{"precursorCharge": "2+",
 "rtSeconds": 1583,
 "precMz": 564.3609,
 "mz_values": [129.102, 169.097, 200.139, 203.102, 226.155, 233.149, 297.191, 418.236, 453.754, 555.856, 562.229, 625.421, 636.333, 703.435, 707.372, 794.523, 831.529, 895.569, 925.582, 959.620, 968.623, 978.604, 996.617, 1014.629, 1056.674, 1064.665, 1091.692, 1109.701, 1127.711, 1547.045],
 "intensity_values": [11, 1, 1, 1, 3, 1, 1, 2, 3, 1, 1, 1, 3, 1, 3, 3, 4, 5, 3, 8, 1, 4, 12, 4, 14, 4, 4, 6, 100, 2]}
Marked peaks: 233.149 y2 | 703.435 y6 | 831.529 y7 | 959.620 y8 | 1056.674 y9 | 169.097 b2 | 297.191 b3 | 794.523 b7 | 895.569 b8 | 996.617 b9 | 978.604 b9-H2O | 968.623 a9 | 1127.711 prec
Assignment: APKKKIQTTL
Certainty: very strong, 99%
Modified residues: none | Molecular formula: C51H94N14O14 | Calculated mass: 1126.7074 Da | Precursor mass error: -0.1 ppm | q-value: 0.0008 | Taxon: Homo sapiens | Stretches of unproven order: K5-Q7

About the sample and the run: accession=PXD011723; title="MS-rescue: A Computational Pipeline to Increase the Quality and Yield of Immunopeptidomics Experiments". The sample was obtained from Homo sapiens. Sample preparation did not include digestion with a protease. MS instrument: Orbitrap Fusion Lumos.